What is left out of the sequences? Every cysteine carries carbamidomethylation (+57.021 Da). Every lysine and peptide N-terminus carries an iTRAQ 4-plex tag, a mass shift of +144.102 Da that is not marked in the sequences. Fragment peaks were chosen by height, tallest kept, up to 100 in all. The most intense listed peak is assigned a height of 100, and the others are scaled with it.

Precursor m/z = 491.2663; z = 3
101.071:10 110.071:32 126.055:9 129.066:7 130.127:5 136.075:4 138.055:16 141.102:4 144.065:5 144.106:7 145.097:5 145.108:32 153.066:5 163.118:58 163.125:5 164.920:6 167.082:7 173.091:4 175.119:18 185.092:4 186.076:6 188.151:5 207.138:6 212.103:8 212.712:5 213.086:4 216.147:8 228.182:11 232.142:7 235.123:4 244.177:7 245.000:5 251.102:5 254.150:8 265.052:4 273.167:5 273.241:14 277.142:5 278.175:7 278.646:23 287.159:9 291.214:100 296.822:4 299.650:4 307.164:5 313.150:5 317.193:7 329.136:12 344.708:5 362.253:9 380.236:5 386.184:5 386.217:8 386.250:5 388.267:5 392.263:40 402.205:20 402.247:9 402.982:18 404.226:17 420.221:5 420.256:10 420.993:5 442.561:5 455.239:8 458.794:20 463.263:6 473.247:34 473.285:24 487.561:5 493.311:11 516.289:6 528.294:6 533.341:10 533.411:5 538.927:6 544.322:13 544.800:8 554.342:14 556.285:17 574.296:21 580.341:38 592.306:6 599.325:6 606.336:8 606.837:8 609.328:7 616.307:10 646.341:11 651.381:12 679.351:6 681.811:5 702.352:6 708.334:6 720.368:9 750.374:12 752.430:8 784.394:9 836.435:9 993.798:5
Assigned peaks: 291.214 y1 +K; 392.263 y2 +T; 493.311 y3 +T; 580.341 y4 +S; 651.381 y5 +A; 752.430 y6 +T; 216.147 b1 +A; 317.193 b2 +T; 404.226 b3 +S; 592.306 b5 +ST; 720.368 b6 +Q; 386.217 b3-H2O; 473.247 b4-H2O; 574.296 b5-H2O; 702.352 b6-H2O; 188.151 a1; 101.071 immonium Q; 145.108 tag ion
Candidate peptides:
  ATSSTQTASTTK, almost certain, 99%
Molecular formula: C54[13C]6H106N16[15N]2O24 | Precursor error: +0.1 ppm | Share of listed intensity explained: 34% | Source protein: Leucine-rich repeat-containing protein 46 (Lrrc46, Q9DAP0) | Protein positions: 269-280 | Order not fixed by the main ion series: S4-T5

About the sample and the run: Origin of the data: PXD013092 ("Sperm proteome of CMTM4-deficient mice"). The sample derives from Mus musculus. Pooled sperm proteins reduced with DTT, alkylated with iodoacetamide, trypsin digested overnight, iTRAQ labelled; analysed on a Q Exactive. The sample was digested using trypsin. Measured on Q Exactive.